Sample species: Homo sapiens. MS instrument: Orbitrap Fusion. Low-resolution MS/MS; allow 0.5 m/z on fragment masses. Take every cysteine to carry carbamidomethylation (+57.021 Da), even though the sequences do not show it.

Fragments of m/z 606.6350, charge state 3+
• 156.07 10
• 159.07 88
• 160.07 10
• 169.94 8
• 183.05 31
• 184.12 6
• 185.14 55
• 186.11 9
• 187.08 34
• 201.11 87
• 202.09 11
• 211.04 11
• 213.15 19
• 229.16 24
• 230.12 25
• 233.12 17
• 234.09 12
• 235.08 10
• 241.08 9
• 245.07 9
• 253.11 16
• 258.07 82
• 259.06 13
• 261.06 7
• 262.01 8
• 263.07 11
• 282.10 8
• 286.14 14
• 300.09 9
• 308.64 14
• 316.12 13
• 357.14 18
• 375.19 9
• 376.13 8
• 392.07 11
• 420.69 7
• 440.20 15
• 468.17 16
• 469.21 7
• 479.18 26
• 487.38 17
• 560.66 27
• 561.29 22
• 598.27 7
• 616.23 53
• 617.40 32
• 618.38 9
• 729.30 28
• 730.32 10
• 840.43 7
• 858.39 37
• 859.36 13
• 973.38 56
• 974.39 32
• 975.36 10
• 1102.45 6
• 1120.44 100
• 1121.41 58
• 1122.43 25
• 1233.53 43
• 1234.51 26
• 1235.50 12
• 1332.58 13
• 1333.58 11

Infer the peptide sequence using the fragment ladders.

The precursor appears at m/z 606.6350 with charge 3+; its neutral mass is 1816.883 Da.

In the y series, reading runs from the C-terminus and begins at water plus a proton (19.018):
y? 185.14: +166.12 = a gap, left open
y? 316.12: +130.98 = M
y? 479.18: +163.06 = Y
y? 616.23: +137.05 = H
y? 729.30: +113.07 = L/I
y? 858.39: +129.09 = E
y? 973.38: +114.99 = D
y? 1120.44: +147.06 = F
y? 1233.53: +113.09 = L/I
y? 1332.58: +99.05 = V
Mass difference, last y ion to MH+: 485.31 = a gap, left open

From a start of one proton (1.007), the b ions read from the N-terminal end:
b2 229.16: +228.15 = a gap that may be D + L/I, or E + V, or M + P, or N + N (this step gives no order)
b3 300.09: +70.93 = A

Between the cleavages of b 300.09 and y 1332.58, by the precursor mass: 186.23 = W

Combined: {228.15}AWVLFDELHYM{166.12}. These steps give only the mass of each gap. Any L could be I.

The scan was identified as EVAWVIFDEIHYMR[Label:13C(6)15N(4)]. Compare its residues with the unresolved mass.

228.15: EV, 228.111 by calculation
166.12: R[Label:13C(6)15N(4)], 166.109 by calculation
The whole peptide comes to 1816.885 Da, against 1816.883 measured.

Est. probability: 99%
Peak annotations: 1120.44 y8, 159.07 imm. W, 201.11 a2, 1121.41 y8 iso1, 973.38 y7, 185.14 y1, 616.23 y4, 1233.53 y9, 858.39 y6, 974.39 y7 iso1, 729.30 y5, 560.66 y8++, 1234.51 y9 iso1, 479.18 y3, 229.16 b2, 487.38 y7++, 468.17 b4-H2O, 308.64 y4++, 316.12 y2, 1332.58 y10, 859.36 y6 iso1, 211.04 b2-H2O, 1333.58 y10 iso1, 730.32 y5 iso1, 300.09 b3, 282.10 b3-H2O, 598.27 y4-H2O, 840.43 y6-H2O, 420.69 y6-H2O++, 469.21 b4-H2O iso1, 1102.45 y8-H2O